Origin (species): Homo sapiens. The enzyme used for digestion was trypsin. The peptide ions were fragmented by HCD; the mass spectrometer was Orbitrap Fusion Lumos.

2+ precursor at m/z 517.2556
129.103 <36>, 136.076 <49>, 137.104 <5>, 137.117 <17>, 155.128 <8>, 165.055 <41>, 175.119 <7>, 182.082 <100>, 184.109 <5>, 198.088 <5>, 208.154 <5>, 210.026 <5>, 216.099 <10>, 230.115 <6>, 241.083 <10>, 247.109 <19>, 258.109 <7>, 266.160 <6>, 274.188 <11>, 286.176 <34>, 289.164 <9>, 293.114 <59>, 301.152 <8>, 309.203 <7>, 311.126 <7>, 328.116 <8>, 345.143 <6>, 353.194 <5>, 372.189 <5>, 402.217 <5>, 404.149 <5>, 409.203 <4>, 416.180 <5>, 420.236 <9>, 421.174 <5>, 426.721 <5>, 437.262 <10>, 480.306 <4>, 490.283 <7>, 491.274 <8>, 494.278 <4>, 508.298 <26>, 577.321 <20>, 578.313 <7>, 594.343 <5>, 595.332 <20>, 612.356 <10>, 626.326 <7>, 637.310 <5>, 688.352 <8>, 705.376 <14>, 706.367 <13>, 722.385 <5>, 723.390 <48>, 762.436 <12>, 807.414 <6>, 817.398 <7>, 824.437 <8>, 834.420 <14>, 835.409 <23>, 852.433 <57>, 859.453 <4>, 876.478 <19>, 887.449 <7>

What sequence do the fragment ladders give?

Precursor: m/z 517.2556; charge: 2+; neutral mass: 1032.497 Da.

b series, N-terminal end first, starting from the mass of a proton (1.007):
b? 208.154: +207.147 = a gap, left open
b? 309.203: +101.049 = T
b? 437.262: +128.059 = Q
b? 508.298: +71.036 = A
b? 595.332: +87.034 = S
b? 723.390: +128.058 = Q
b? 852.433: +129.043 = E
MH+ less water exceeds the last b ion by 163.06, corresponding to Y

What the steps support is [207.147]TQASQEY; they leave the rest open.

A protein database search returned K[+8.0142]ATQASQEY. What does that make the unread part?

The gap of 207.147 is K[+8.0142]A, calculated 207.146.
The whole peptide comes to 1032.497 Da, against 1032.497 measured.

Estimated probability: 0.99
Fragment assignments: 182.082 (y1); 293.114 (y2-H2O); 852.433 (b8); 136.076 (imm. Y); 723.390 (b7); 508.298 (b5); 835.409 (b8-NH3); 595.332 (b6); 577.321 (b6-H2O); 705.376 (b7-H2O); 834.420 (b8-H2O); 706.367 (b7-NH3); 216.099 (int. SQ); 437.262 (b4); 289.164 (b6-H2O²⁺); 420.236 (b4-NH3); 301.152 (int. ATQ); 491.274 (b5-NH3); 824.437 (a8); 311.126 (y2); 258.109 (int. QE); 309.203 (b3); 490.283 (b5-H2O); 345.143 (int. SQE); 230.115 (int. TQ); 198.088 (int. SQ-H2O); 421.174 (y3-H2O); 353.194 (b7-H2O²⁺); 416.180 (int. ASQE); 208.154 (b2); 426.721 (b8²⁺); 372.189 (int. ATQA); 480.306 (a5)